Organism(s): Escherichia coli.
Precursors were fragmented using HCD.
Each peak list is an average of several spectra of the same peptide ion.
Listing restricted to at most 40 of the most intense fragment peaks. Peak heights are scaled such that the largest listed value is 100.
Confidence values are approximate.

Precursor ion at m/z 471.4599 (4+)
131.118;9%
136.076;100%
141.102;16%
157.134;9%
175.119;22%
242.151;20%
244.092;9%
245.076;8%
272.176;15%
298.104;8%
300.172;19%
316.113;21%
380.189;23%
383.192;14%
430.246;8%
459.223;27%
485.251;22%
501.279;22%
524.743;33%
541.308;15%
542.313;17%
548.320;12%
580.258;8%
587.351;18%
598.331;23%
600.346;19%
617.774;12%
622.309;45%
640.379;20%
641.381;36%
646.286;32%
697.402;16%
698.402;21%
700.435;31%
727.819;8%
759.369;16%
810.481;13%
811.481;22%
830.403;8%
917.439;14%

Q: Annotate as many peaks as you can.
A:
immonium Y 136.076
y4 622.309
y8^2 524.743
y11^2 646.286
y7^2 459.223
y5^2 380.189
y1 175.119
y3 485.251
b3 316.113
y5 759.369
y7 917.439
y10^2 617.774
internal GGE 244.092
y6 830.403
b2 245.076
b3-18 298.104
y9-18^2 580.258
y12^2 727.819

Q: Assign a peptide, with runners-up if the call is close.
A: EDAIYGGEMSAHHYFR
How sure: 0.99